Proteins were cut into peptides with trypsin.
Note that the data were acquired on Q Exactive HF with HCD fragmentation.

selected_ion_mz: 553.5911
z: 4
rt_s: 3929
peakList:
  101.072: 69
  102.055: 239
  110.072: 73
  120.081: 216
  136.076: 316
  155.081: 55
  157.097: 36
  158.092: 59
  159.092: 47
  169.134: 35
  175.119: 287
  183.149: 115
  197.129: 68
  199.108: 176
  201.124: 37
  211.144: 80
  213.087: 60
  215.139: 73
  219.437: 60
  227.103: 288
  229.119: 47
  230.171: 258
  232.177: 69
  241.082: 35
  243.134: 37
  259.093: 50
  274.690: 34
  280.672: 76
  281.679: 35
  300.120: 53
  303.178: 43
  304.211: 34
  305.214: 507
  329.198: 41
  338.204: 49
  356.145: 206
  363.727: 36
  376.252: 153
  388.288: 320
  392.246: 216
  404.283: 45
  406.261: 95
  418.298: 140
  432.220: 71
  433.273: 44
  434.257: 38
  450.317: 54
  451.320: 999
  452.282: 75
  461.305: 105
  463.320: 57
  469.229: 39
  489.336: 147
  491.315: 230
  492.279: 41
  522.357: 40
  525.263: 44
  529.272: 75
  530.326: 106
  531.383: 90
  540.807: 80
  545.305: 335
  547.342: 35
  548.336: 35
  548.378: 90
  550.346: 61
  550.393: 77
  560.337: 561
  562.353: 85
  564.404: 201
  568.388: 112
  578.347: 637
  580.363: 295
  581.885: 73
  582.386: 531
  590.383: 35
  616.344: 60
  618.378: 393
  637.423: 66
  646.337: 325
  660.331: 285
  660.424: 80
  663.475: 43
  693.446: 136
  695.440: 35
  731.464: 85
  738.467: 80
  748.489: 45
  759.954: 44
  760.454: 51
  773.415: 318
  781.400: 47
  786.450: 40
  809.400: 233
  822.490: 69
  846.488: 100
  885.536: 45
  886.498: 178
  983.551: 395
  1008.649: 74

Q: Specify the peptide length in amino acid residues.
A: Residues: 11.

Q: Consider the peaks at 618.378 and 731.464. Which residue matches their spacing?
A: Measured gap 113.086 versus residue mass 113.084: a match to leucine or isoleucine (L/I).

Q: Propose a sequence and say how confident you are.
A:
#1 [TMTpro]-ALEIK[TMTpro]PEELEK[TMTpro]	very strong, 99%

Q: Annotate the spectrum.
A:
| m/z | ion |
|---|---|
| 102.055 | imm E |
| 281.679 | y2-H2O²⁺ |
| 305.214 | intact tag |
| 356.145 | internal-PEE |
| 376.252 | b1 |
| 451.320 | y1 |
| 469.229 | internal-PEEL |
| 489.336 | b2 |
| 562.353 | y2-H2O |
| 580.363 | y2 |
| 582.386 | b5²⁺ |
| 590.383 | a3 |
| 618.378 | b3 |
| 693.446 | y3 |
| 695.440 | b7²⁺ |
| 731.464 | b4 |
| 759.954 | b8²⁺ |
| 760.454 | b8²⁺ isotope |
| 822.490 | y4 |
Probable co-eluting peptide: [TMTpro]-SVSPPLIDLQER, 3+, precursor 553.32. Ions: y1 175.119, y3 432.220, b2 491.315, y4 545.305, b3 578.347, y5 660.331, y6 773.415, b6 885.536, y7 886.498, y8 983.551